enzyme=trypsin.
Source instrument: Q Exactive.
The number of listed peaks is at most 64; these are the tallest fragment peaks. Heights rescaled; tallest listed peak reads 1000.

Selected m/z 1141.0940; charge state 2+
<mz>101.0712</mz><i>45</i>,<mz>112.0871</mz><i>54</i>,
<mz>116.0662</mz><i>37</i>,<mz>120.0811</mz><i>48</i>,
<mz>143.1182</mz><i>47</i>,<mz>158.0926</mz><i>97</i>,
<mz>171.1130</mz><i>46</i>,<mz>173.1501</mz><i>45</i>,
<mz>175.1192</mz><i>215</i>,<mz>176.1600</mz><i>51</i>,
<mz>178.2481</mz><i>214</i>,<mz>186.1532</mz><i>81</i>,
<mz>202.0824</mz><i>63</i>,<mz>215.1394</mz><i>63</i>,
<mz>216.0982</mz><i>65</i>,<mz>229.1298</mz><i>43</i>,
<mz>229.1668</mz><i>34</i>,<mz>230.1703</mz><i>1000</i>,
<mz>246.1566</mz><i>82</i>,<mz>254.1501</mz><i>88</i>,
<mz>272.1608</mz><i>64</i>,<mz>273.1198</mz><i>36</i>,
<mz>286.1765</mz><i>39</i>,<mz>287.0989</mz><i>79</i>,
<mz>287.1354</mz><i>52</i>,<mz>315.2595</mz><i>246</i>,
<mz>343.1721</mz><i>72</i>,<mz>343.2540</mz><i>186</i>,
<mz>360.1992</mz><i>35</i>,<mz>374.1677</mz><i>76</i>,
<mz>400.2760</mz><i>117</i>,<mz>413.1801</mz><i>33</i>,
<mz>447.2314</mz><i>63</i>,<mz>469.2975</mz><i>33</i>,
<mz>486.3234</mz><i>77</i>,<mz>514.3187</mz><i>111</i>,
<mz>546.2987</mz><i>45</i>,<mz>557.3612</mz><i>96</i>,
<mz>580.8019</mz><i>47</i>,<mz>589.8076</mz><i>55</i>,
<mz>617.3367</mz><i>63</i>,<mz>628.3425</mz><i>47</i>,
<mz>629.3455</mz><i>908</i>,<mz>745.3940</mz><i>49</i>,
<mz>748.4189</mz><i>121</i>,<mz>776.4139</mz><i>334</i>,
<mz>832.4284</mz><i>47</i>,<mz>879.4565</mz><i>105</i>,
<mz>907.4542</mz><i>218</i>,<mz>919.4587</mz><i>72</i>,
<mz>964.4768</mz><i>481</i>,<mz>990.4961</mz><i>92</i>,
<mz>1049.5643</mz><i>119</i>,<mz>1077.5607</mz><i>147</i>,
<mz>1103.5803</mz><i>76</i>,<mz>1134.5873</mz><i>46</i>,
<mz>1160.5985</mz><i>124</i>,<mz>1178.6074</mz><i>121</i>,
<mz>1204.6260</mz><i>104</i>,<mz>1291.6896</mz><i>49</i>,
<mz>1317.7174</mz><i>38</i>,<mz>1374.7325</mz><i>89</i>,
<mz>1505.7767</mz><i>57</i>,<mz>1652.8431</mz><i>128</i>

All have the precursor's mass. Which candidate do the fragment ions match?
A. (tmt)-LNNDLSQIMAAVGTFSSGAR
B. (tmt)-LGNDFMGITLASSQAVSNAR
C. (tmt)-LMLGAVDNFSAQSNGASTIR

Best fit: B

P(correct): 99%
Explained peaks: 230.1703: cleaved tag | 629.3455: b4 | 964.4768: b7 | 776.4139: b5 | 315.2595: a1 | 907.4542: b6 | 175.1192: y1 | 343.2540: b1 | 1077.5607: b8 | 1652.8431: y16 | 1160.5985: b9-H2O | 748.4189: a5 | 1178.6074: b9 | 1049.5643: a8 | 400.2760: b2 | 514.3187: b3 | 879.4565: a6 | 1204.6260: y12 | 158.0926: y1-NH3 | 990.4961: y10 | 1374.7325: y14 | 254.1501: GIT-H2O internal | 246.1566: y2 | 287.0989: GND internal | 486.3234: a3 | 374.1677: ASSQ internal | 1103.5803: y11 | 343.1721: y3-NH3 | 919.4587: y9 | 216.0982: SQ internal | 272.1608: GIT internal | 202.0824: SN internal | 447.2314: y4 | 617.3367: y6 | 215.1394: IT internal | 1505.7767: y15 | 112.0871: R-NH3 immonium | 287.1354: SQA internal | 745.3940: y7 | 1291.6896: b10 | 120.0811: F immonium | 143.1182: GI-CO internal | 832.4284: y8 | 171.1130: GI internal | 546.2987: y5 | 101.0712: Q immonium | 229.1298: y2-NH3 | 286.1765: TLA internal | 1317.7174: y13 | 273.1198: SNA internal | 360.1992: y3